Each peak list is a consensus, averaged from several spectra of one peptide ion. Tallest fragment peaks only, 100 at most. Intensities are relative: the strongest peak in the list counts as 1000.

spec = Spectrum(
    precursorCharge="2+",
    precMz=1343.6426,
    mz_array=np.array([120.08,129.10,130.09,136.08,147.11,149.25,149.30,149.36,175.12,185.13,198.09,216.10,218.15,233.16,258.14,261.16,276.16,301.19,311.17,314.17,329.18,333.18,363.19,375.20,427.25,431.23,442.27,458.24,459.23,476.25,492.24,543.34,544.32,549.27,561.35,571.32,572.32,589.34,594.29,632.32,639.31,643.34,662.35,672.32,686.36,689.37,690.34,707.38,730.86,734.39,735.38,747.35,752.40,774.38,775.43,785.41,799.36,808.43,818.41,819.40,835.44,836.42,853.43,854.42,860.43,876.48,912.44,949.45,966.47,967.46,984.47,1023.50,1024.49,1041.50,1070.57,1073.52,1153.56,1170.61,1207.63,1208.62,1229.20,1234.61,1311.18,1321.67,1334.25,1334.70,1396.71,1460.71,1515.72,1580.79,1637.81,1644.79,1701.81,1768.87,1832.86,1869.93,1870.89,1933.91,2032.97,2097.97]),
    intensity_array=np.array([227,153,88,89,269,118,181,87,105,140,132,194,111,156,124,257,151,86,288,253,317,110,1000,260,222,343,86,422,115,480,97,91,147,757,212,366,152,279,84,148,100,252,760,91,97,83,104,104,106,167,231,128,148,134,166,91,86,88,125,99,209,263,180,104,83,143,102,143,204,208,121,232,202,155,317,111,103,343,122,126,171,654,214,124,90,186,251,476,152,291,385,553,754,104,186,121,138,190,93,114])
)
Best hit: FLN(+0.98)TLYTMGPSPEPNM(+15.99)TILWSEK (confidence 0.75); else FLNTLYTMGPSPEPN(+0.98)M(+15.99)TILWSEK (confidence 0.25)
Too few site-determining ions to place the modification firmly.
Interpreted peaks for the first candidate: 120.08 (imm. F); 129.10 (y1-18); 130.09 (y1-17); 136.08 (imm. Y); 147.11 (y1); 233.16 (a2); 258.14 (y2-18); 261.16 (b2); 276.16 (y2); 363.19 (y3); 549.27 (y4); 662.35 (y5); 686.36 (int(PNM(+15.99)TIL)); 730.86 (y12(2+)); 735.38 (b6-18); 775.43 (y6); 836.42 (b7-18); 876.48 (y7); 967.46 (y17(2+)); 1170.61 (y10-64); 1234.61 (y10); 1396.71 (y12-64); 1460.71 (y12); 1580.79 (y14-64); 1637.81 (y15-64); 1644.79 (y14); 1701.81 (y15); 1768.87 (y16-64); 1832.86 (y16); 1933.91 (y17); 2032.97 (y18-64)

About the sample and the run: The analysed material came from Escherichia coli. Fragmentation = HCD.